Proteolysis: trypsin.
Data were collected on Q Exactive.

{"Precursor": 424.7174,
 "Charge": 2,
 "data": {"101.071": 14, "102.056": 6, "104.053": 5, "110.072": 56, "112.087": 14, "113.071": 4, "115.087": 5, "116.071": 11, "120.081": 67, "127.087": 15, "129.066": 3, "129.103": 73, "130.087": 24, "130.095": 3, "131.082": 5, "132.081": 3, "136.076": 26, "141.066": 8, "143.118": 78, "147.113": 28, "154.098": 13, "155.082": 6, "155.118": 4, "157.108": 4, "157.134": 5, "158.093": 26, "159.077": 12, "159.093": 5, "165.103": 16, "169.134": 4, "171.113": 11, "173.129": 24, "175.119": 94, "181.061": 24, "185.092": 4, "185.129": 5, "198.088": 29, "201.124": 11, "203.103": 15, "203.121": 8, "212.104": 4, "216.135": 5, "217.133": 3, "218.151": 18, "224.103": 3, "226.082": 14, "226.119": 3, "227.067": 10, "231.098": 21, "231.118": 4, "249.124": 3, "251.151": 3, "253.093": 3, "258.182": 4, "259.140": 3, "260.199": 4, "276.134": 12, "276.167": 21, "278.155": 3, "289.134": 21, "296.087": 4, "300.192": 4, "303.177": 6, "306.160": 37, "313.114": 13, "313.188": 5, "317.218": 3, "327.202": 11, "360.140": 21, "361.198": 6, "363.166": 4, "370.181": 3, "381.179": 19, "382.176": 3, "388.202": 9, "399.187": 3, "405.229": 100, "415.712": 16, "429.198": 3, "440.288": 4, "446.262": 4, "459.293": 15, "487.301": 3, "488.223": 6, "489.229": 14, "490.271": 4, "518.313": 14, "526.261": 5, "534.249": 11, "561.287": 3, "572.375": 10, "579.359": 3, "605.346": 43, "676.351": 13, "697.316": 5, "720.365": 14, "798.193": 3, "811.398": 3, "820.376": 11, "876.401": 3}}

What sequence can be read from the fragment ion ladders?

At charge 2+, a precursor m/z of 424.7174 gives a neutral mass of 847.420 Da.

The y series is read from the C-terminus and starts from water plus a proton (19.018):
y1 175.119: +156.101 = R
y2 306.160: +131.041 = M
y3 405.229: +99.069 = V
y4 518.313: +113.084 = L/I
y5 605.346: +87.033 = S
Difference between MH+ and the last y ion: 243.08 = tentatively D + Q, or E + N, or G + W, order unknown

Result: [gap 243.08]SLVMR, incomplete where a mass is shown. Mass does not tell L from I, so L stands for either.

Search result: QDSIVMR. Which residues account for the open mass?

Gap 243.08 -> QD (243.086)
Calculated mass 847.422 Da; observed 847.420 Da.

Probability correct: 99%
Fragment matches:
  175.119 y1+
  306.160 y2+
  405.229 y3+
  518.313 y4+
  605.346 y5+
  303.177 y5++
  157.108 y1-H2O+
  158.093 y1-NH3+
  289.134 y2-NH3+
  388.202 y3-NH3+
  226.082 b2-H2O+
  227.067 b2-NH3+
  313.114 b3-H2O+
  101.071 a1+
  415.712 precursor-H2O++
  300.192 internal SIV
  104.053 immonium M
  112.087 immonium R-NH3